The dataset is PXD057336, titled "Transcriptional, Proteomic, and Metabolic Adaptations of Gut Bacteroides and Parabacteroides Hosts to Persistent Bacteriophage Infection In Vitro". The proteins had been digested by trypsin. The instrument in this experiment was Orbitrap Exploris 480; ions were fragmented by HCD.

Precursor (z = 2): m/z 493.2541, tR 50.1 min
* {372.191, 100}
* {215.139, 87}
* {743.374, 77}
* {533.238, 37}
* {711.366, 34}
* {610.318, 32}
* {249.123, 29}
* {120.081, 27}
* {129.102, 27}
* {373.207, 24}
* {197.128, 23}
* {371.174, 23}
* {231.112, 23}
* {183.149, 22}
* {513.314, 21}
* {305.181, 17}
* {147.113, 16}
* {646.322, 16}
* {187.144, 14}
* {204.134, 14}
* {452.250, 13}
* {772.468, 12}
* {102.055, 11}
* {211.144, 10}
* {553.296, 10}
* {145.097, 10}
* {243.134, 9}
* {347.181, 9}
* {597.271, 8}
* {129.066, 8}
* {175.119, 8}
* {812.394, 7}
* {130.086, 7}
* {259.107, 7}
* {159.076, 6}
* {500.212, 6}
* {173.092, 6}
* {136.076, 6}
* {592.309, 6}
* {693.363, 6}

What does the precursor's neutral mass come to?
984.494 Da [(m/z − 1.00728) × 2].

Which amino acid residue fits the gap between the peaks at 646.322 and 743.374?
The peaks are 97.052 apart, matching proline (P) with residue mass 97.053.

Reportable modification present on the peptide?
Yes, it has carbamidomethylation on C5.

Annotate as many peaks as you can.
147.113 (y1); 373.207 (y3); 533.238 (y4); 646.322 (y5); 743.374 (y6); 372.191 (y6(2+)); 243.134 (b2); 129.102 (y1-H2O); 130.086 (y1-NH3); 102.055 (a1); 215.139 (a2); 183.149 (internal-IP-CO); 211.144 (internal-IP); 371.174 (internal-PIC[Carbamidomethyl]); 597.271 (internal-PIC[Carbamidomethyl]PE)

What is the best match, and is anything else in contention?
EIPIC[Carbamidomethyl]PEK, probability 99%
Likely co-fragmented peptide: EFTGTFTGK (2+, m/z 494.24): 204.134 (y2); 305.181 (y3); 452.250 (y4); 553.296 (y5); 610.318 (y6); 711.366 (y7)